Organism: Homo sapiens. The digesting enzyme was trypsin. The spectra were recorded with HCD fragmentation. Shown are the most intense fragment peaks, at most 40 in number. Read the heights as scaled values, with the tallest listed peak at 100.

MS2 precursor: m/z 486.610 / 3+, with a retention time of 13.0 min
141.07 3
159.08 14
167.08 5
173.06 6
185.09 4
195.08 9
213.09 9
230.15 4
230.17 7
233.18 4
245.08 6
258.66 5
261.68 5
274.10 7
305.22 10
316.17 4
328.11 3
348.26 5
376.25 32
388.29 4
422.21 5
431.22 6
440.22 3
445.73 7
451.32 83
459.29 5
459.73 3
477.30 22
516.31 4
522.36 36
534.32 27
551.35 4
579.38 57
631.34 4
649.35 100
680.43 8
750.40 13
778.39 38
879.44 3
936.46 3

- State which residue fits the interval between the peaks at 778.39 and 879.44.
  The separation is 101.05, consistent with threonine (T) at residue mass 101.05.

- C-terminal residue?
  The residue is lysine (K).

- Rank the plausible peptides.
  [TMTpro]-ATGDETGAK[TMTpro]
Confidence in the match: 99%

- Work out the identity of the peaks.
  internal TG-18	141.07
internal TG	159.08
internal GD	173.06
internal DE	245.08
y2(2+)	261.68
internal TGD	274.10
intact tag	305.22
a1	348.26
b1	376.25
y1	451.32
b2-18	459.29
b2	477.30
b3-18	516.31
y2	522.36
b3	534.32
y3	579.38
b4-18	631.34
b4	649.35
y4	680.43
a5	750.40
b5	778.39
b6	879.44
b7	936.46

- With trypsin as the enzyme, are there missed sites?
  There are none.